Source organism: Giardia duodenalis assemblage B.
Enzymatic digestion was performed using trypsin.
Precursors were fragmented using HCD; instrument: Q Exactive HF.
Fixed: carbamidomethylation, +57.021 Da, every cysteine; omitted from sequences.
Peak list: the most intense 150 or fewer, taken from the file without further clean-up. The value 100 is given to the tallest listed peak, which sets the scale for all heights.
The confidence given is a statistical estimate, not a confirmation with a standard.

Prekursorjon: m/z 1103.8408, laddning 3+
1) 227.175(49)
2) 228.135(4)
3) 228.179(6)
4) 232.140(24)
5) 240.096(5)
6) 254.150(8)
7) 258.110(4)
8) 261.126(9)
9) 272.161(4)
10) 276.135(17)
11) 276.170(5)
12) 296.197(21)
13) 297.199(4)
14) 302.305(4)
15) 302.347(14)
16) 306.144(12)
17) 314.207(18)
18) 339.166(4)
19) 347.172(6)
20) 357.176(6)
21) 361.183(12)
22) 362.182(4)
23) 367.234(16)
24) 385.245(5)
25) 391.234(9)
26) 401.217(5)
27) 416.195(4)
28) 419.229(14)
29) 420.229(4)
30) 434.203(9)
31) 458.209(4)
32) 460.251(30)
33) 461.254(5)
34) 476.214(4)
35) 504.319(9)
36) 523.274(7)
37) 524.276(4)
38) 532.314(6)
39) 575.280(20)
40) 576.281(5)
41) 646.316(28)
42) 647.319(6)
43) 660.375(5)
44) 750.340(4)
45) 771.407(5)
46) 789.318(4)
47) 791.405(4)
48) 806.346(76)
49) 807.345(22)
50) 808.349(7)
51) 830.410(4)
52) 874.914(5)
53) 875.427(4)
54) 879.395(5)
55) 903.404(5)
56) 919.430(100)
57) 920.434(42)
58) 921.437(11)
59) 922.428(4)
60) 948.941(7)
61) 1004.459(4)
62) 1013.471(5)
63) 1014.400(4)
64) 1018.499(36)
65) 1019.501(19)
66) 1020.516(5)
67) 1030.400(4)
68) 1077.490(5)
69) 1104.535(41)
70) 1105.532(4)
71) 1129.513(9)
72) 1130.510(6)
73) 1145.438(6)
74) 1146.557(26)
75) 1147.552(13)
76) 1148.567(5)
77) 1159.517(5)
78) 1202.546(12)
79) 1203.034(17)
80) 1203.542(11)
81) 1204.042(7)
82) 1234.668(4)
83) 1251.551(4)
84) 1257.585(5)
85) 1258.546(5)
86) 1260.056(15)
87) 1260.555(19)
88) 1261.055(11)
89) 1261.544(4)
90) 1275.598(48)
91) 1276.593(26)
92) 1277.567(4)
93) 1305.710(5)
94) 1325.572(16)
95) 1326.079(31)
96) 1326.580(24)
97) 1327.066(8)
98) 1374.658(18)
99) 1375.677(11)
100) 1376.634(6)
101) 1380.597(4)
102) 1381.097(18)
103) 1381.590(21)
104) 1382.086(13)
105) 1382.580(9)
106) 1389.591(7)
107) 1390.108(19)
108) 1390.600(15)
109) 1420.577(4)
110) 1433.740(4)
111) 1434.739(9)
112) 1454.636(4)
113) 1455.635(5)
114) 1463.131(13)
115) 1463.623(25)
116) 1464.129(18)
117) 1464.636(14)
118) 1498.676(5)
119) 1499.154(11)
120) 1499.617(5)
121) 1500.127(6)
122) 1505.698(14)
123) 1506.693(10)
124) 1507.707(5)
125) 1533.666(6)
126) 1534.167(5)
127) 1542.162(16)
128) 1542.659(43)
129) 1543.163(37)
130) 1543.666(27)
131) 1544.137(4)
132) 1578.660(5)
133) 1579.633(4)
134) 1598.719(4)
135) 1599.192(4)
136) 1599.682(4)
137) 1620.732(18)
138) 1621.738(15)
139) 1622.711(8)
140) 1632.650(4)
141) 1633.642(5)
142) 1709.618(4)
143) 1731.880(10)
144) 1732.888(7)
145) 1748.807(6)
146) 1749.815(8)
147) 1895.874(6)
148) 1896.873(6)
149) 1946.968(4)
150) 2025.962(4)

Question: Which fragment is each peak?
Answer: 232.140 y2, 361.183 y3, 460.251 y4, 575.280 y5, 646.316 y6, 806.346 y7, 919.430 y8, 1018.499 y9, 1146.557 y10, 1275.598 y11, 1374.658 y12, 1505.698 y13, 1620.732 y14, 1748.807 y15, 874.914 y15^2, 1895.874 y16, 1077.490 y18^2, 1202.546 y20^2, 1260.056 y21^2, 1325.572 y22^2, 1389.591 y23^2, 1463.131 y24^2, 1498.676 y25^2, 1542.162 y26^2, 1598.719 y27^2, 227.175 b2, 314.207 b3, 385.245 b4, 532.314 b5, 660.375 b6, 791.405 b7, 789.318 y7-NH3, 1129.513 y10-NH3, 1257.585 y11-H2O, 1004.459 y17-NH3^2, 1251.551 y21-NH3^2, 1380.597 y23-H2O^2, 1381.097 y23-NH3^2, 1454.636 y24-NH3^2, 1533.666 y26-NH3^2, 296.197 b3-H2O, 367.234 b4-H2O, 504.319 a5, 228.135 int(QV), 240.096 int(EQ-H2O), 254.150 int(LSA-H2O), 258.110 int(EQ), 272.161 int(LSA), 276.135 int(FQ), 276.170 int(FK), 306.144 int(SAF), 339.166 int(VEQ-H2O), 347.172 int(AFQ), 357.176 int(VEQ), 419.229 int(LSAF), 434.203 int(SAFQ), 228.179 b2 M+1, 297.199 b3-H2O M+1, 420.229 int(LSAF) M+1, 461.254 y4 M+1, 576.281 y5 M+1, 647.319 y6 M+1, 807.345 y7 M+1, 808.349 y7 M+2, 920.434 y8 M+1, 921.437 y8 M+2, 1019.501 y9 M+1, 1130.510 y10-NH3 M+1, 1147.552 y10 M+1, 1260.555 y21^2 M+1, 1261.055 y21^2 M+2, 1276.593 y11 M+1, 1326.079 y22^2 M+1, 1326.580 y22^2 M+2, 1381.590 y23-NH3^2 M+1, 1382.086 y23-NH3^2 M+2, 1382.580 y23-NH3^2 M+3, 1463.623 y24^2 M+1, 1464.129 y24^2 M+2, 1464.636 y24^2 M+3, 1506.693 y13 M+1, 1507.707 y13 M+2, 1534.167 y26-NH3^2 M+1, 1542.659 y26^2 M+1, 1543.163 y26^2 M+2, 1543.666 y26^2 M+3, 1621.738 y14 M+1, 1749.815 y15 M+1, 1896.873 y16 M+1

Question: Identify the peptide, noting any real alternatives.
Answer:
1) ILSAFQMDSYEEFKDMVEQVICADVEGR (confident)